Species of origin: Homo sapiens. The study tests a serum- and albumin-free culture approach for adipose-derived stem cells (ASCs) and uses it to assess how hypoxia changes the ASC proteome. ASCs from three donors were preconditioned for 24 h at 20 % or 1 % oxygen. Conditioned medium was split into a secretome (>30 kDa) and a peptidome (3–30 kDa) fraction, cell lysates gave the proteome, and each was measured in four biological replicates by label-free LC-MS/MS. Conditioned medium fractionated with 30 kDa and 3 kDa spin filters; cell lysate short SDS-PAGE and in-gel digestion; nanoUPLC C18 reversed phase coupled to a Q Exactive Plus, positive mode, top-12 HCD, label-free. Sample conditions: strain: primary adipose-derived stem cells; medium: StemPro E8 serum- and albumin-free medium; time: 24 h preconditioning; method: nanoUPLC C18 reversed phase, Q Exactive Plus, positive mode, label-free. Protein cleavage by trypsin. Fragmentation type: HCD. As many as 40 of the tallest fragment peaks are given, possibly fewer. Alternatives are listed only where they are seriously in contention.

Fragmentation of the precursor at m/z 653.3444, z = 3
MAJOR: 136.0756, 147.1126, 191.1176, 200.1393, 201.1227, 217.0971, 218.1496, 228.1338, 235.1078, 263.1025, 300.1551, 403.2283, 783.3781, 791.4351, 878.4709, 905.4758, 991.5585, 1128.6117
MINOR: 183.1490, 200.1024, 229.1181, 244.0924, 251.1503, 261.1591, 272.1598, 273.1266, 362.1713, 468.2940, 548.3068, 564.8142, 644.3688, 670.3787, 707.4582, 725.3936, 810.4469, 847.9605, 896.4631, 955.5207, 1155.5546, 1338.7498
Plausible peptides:
  FDLNEPLHLSFLQNAAK via the M+1 peak [good, 90%]
Formula: C90H137N23O26 | Calculated mass: 1956.0105 Da | Share of listed intensity explained: 71% | Bonds covered: 11 of 16 | Neutral mass: 1957.011 Da (M+1 peak)
Peak assignments:
- 147.1126: y1+
- 218.1496: y2+
- 403.2283: y4+
- 644.3688: y6+
- 791.4351: y7+
- 878.4709: y8+
- 991.5585: y9+
- 1128.6117: y10+
- 564.8142: y10++
- 1338.7498: y12+
- 847.9605: y15++
- 905.4758: y16++
- 263.1025: b2+
- 200.1393: y2-H2O+
- 201.1227: y2-NH3+
- 272.1598: y3-NH3+
- 725.3936: y13-H2O++
- 896.4631: y16-H2O++
- 235.1078: a2+
- 228.1338: internal-LN
- 229.1181: internal-DL
- 244.0924: internal-NE
- 251.1503: internal-LH
- 261.1591: internal-FL